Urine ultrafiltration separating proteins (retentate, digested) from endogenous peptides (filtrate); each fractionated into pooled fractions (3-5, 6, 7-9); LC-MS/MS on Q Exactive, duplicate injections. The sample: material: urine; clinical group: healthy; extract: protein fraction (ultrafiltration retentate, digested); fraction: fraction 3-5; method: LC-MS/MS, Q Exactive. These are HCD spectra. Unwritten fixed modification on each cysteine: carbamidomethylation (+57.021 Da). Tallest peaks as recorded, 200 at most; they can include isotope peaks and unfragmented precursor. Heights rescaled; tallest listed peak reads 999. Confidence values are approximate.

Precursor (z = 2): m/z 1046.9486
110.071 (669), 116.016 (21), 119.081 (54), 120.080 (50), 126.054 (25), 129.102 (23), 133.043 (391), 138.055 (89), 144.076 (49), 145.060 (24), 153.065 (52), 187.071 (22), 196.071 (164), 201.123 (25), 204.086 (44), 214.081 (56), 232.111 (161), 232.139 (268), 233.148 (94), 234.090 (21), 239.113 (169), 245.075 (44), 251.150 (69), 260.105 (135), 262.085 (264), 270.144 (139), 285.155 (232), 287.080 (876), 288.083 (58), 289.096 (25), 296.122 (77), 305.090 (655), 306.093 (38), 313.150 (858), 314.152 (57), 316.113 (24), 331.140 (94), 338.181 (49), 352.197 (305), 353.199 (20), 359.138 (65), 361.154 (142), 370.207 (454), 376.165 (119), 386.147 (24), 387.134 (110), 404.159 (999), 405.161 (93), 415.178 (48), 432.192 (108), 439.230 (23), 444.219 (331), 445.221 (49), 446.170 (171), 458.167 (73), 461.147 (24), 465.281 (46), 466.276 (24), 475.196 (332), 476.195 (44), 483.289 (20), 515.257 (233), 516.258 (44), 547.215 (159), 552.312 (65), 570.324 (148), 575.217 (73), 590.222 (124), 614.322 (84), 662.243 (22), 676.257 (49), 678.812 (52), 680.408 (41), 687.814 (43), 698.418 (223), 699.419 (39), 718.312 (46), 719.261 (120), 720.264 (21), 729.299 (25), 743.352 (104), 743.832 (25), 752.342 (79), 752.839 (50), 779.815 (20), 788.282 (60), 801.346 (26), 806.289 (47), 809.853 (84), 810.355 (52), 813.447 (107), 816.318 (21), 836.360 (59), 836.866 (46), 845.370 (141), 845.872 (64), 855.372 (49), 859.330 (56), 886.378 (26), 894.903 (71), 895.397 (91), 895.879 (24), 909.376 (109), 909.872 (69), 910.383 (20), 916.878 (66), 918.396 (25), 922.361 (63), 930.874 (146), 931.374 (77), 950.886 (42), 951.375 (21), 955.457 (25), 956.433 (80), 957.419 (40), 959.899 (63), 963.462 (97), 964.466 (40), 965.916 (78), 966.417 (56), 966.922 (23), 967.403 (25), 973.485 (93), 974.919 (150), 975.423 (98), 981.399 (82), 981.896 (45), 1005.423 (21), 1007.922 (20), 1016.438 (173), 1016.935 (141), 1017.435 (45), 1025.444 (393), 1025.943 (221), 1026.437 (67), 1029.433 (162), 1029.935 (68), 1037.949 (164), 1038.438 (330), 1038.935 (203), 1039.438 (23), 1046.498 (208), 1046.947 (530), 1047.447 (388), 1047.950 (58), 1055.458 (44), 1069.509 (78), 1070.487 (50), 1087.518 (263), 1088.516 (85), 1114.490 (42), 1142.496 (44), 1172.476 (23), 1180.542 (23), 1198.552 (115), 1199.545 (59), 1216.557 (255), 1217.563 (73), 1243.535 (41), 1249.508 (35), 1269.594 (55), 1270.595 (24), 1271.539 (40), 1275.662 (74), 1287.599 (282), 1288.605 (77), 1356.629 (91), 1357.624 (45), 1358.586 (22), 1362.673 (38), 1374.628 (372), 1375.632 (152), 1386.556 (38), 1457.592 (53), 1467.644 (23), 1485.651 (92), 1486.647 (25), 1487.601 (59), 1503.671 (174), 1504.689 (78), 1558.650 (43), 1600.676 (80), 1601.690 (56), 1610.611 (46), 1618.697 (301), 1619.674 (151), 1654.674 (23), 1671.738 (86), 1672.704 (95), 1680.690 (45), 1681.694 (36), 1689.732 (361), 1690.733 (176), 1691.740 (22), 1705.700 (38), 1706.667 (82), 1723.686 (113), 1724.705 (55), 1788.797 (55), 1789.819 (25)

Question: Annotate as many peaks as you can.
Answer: 233.148 (y2 +TL), 370.207 (y3 +H), 483.289 (y4 +L), 570.324 (y5 +S), 698.418 (y6 +K), 813.447 (y7 +D), 1087.518 (y9 +NC), 1216.557 (y10 +E), 1287.599 (y11 +A), 1374.628 (y12 +S), 687.814 (y12^2), 1503.671 (y13 +E), 752.342 (y13^2), 1618.697 (y14 +D), 809.853 (y14^2), 1689.732 (y15 +A), 845.370 (y15^2), 1788.797 (y16 +V), 894.903 (y16^2), 974.919 (y17^2 +C), 145.060 (b1 +[+43.0058]-T), 305.090 (b2 +C), 404.159 (b3 +V), 475.196 (b4 +A), 590.222 (b5 +D), 719.261 (b6 +E), 806.289 (b7 +S), 1610.611 (b14), 1723.686 (b15 +L), 930.874 (b16^2 +H), 981.399 (b17^2 +T), 352.197 (y3-H2O), 465.281 (y4-H2O), 552.312 (y5-H2O), 680.408 (y6-H2O), 955.457 (y8-H2O), 1069.509 (y9-H2O), 1070.487 (y9-NH3), 1198.552 (y10-H2O), 1269.594 (y11-H2O), 1356.629 (y12-H2O), 678.812 (y12-H2O^2), 1485.651 (y13-H2O), 743.832 (y13-NH3^2), 1600.676 (y14-H2O), 801.346 (y14-NH3^2), 1671.738 (y15-H2O), 1672.704 (y15-NH3), 836.360 (y15-H2O^2), 965.916 (y17-H2O^2), 287.080 (b2-H2O), 386.147 (b3-H2O), 788.282 (b7-H2O), 859.330 (b8-H2O), 1706.667 (b15-NH3), 922.361 (b16-NH3^2), 376.165 (a3), 1037.949 (precursor-H2O^2), 1038.438 (precursor-NH3^2), 1046.947 (precursor^2), 187.071 (int AD), 201.123 (int SL), 232.111 (int CV-CO), 239.113 (int HT), 245.075 (int DE), 251.150 (int LH), 260.105 (int CV), 316.113 (int ADE), 331.140 (int CVA), 338.181 (int SLH), 415.178 (int VADE), 439.230 (int SLHT), 446.170 (int CVAD), 466.276 (int KSLH), 110.071 (immonium H), 133.043 (immonium C(cam)), 288.083 (b2-H2O M+1), 306.093 (b2 M+1), 353.199 (y3-H2O M+1), 405.161 (b3 M+1), 699.419 (y6 M+1), 720.264 (b6 M+1), 752.839 (y13^2 M+1), 810.355 (y14^2 M+1), 836.866 (y15-H2O^2 M+1), 845.872 (y15^2 M+1), 895.397 (y16^2 M+1), 931.374 (b16^2 M+1), 966.417 (y17-H2O^2 M+1), 966.922 (y17-H2O^2 M+2), 975.423 (y17^2 M+1), 981.896 (b17^2 M+1), 1038.935 (precursor-NH3^2 M+1), 1039.438 (precursor-NH3^2 M+2), 1047.447 (precursor^2 M+1), 1047.950 (precursor^2 M+2), 1088.516 (y9 M+1), 1217.563 (y10 M+1), 1270.595 (y11-H2O M+1), 1288.605 (y11 M+1), 1357.624 (y12-H2O M+1), 1375.632 (y12 M+1), 1486.647 (y13-H2O M+1), 1601.690 (y14-H2O M+1), 1690.733 (y15 M+1), 1691.740 (y15 M+2)

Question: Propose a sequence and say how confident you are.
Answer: [+43.0058]-TCVADESAENCDKSLHTL
Match probability: 99%

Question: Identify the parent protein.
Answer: Albumin (ALB, P02768), residues 76 to 93.

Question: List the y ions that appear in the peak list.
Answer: y2, y3, y4, y5, y6, y7, y9, y10, y11, y12, y13, y14, y15, y16 and y17.